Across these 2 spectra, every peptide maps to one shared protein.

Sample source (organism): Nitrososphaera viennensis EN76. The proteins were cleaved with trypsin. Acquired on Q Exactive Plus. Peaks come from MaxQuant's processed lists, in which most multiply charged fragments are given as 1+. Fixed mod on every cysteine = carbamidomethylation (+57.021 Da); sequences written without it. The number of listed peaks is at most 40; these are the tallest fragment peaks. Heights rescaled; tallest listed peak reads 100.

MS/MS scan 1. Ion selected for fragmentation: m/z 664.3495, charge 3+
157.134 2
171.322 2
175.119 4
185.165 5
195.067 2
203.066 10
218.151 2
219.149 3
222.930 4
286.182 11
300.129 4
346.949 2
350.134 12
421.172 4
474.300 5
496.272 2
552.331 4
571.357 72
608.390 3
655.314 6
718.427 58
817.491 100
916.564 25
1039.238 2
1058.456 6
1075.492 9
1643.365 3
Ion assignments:
ion	m/z
y1	175.119
y4	474.300
y5	571.357
y5++	286.182
y6	718.427
y7	817.491
y8	916.564
b2	203.066
b3	350.134
b4	421.172
b10	1075.492
b10-NH3	1058.456
NNA internal	300.129
Putative peptide: SDFANQINNAVVFPSVLR (prob. 0.99)

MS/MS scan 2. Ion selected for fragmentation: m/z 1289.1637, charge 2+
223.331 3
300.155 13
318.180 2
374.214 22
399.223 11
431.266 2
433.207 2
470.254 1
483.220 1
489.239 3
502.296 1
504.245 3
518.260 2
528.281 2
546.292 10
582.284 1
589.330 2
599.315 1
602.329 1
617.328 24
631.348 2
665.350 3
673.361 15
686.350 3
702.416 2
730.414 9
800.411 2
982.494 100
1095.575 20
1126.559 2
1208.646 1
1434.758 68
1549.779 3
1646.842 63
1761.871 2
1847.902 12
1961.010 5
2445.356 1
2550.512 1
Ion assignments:
ion	m/z
y4	374.214
y5	489.239
y6	602.329
y7	673.361
y10	982.494
y11	1095.575
y12	1208.646
y14	1434.758
y15	1549.779
y16	1646.842
y18	1847.902
y19	1961.010
b3	300.155
b4	399.223
b5	546.292
b6	617.328
b7	730.414
b5-H2O	528.281
b6-H2O	599.315
a6	589.330
a7	702.416
VFA internal	318.180
AIVF internal	431.266
PDPEIL internal	665.350
Putative peptide: DAIVFALSNPDPEILPPDALDAGAR (prob. 0.99)

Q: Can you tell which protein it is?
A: NAD(P)-dependent malic enzyme (ytsJ, A0A060HL99).

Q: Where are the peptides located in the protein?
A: DAIVFALSNPDPEILPPDALDAGAR (290-314), SDFANQINNAVVFPSVLR (321-338).

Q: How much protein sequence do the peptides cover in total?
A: Residue count: 43 covered of 409 total (11%).